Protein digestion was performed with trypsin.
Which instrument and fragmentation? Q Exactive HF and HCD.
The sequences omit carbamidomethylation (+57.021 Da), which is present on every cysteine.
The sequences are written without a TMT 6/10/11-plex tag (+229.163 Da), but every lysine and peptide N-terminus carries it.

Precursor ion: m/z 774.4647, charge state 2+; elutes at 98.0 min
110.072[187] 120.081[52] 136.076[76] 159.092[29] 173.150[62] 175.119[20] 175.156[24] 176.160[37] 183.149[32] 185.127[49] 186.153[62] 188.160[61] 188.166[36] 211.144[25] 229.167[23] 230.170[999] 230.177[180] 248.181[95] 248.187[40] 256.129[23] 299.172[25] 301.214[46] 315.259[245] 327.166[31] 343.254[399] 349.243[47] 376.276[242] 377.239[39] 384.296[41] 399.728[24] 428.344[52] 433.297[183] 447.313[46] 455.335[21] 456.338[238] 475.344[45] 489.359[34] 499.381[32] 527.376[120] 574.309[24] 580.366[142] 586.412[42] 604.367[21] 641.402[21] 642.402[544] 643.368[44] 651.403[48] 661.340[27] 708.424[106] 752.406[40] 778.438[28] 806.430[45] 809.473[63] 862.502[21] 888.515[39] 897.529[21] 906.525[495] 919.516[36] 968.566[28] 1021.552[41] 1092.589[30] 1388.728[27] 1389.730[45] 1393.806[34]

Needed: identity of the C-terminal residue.
Lysine [K].

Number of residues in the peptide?
It has 11 residues.

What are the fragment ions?
376.276 y1 +K, 433.297 y2 +G, 580.366 y3 +F, 651.403 y4 +A, 708.424 y5 +G, 809.473 y6 +T, 906.525 y7 +P, 1021.552 y8 +D, 1092.589 y9 +A, 343.254 b1 +L, 456.338 b2 +L, 527.376 b3 +A, 642.402 b4 +D, 897.529 b7 +PTG, 968.566 b8 +A, 888.515 y7-H2O, 315.259 a1, 428.344 a2, 499.381 a3, 185.127 internal LA, 256.129 internal PTG, 327.166 internal PTGA, 120.081 imm(F), 230.170 whole tag

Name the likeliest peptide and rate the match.
LLADPTGAFGK
Match probability: 0.99

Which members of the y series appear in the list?
y1, y2, y3, y4, y5, y6, y7, y8 and y9.

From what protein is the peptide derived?
Peroxiredoxin-5, mitochondrial (PRDX5, P30044), residues 149 to 159.

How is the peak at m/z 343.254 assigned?
m/z: 343.254 | Ion: b1 | Description: the first residue (L), charge 1+